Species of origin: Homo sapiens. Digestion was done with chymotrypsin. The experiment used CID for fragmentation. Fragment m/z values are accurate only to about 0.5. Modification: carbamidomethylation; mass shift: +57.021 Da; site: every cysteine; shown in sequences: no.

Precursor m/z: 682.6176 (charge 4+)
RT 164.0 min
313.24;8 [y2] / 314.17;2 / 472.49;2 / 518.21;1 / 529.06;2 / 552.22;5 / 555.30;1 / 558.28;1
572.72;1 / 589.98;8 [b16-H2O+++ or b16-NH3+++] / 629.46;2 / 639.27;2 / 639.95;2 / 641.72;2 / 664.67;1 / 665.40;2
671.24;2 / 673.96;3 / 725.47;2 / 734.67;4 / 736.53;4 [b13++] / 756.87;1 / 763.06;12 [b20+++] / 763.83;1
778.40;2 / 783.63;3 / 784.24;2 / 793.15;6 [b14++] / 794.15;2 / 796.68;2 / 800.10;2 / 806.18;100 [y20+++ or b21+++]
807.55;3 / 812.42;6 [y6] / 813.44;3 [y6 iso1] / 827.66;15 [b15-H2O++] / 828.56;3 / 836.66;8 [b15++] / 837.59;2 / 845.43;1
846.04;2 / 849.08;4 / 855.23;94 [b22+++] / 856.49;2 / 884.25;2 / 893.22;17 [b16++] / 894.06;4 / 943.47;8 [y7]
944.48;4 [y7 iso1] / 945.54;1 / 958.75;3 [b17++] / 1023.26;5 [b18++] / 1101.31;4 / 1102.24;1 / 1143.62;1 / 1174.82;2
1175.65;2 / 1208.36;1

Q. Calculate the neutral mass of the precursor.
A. The calculation (m/z − 1.00728) × 4 returns 2726.441 Da.

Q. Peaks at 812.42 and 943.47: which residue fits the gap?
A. Between the peaks lies a gap of 131.05, matching methionine (M), for which the residue mass is 131.04.

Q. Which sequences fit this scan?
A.
1. TLPRIKVTTSQDMLSIMEKLEFF [very high]